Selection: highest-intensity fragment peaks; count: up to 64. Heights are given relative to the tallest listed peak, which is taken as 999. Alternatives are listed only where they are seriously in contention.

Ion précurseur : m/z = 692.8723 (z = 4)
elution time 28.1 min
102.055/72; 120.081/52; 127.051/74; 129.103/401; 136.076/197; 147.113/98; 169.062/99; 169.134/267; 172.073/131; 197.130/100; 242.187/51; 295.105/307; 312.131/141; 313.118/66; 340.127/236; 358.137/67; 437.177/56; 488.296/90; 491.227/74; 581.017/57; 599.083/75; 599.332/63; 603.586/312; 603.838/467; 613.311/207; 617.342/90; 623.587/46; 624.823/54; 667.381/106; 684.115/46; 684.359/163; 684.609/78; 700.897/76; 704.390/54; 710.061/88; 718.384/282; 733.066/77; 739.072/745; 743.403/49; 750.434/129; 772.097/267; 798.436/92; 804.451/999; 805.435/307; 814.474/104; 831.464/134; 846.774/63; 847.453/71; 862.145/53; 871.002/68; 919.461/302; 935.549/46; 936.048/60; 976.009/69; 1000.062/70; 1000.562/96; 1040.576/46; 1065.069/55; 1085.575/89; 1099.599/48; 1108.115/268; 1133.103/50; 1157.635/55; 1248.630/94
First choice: EGGNPVSEEELKVESVRNLLQEGKK
Confidence: probable, 90%
Elemental formula: C117H198N34O43; Calculated monoisotopic mass: 2767.4352 Da; Bonds covered: 11 of 24; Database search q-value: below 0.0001; Observed mass: 2767.460 Da; Residues the ladder does not order: E1-N4, E14-K24
Fragment assignments: a1 102.055, y1-H2O 129.103, y1 147.113, b2-H2O 169.062, b4-H2O 340.127, b4 358.137, b5-H2O 437.177, y15 3+ 581.017, y12 2+ 700.897, y18 3+ 710.061, y19 3+ 739.072, y13 2+ 750.434, y20 3+ 772.097, y21 3+ 804.451, y14 2+ 814.474, y16 2+ 935.549, y16 2+ M+1 936.048, y17 2+ 1000.062, y17 2+ M+1 1000.562, y19-NH3 2+ 1099.599, y19 2+ 1108.115, y20 2+ 1157.635
Probably mixed in: KLPQEFIDNYLTEGGARK (3+, m/z 693.70): b2 242.187, y5 488.296, y6 617.342, y7 718.384, b10 1248.630

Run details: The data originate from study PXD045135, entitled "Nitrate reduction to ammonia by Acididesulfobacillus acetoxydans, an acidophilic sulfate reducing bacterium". This one is from Acididesulfobacillus acetoxydans. Recorded for this sample: strain: DSM 29876; material: cells; medium: anoxic basal medium with glycerol and yeast extract; time: mid-exponential phase; treatment: sulfate as electron acceptor (20 mM sulfate). Digestion protease: trypsin. MS/MS on Orbitrap Exploris 480, fragmentation by HCD.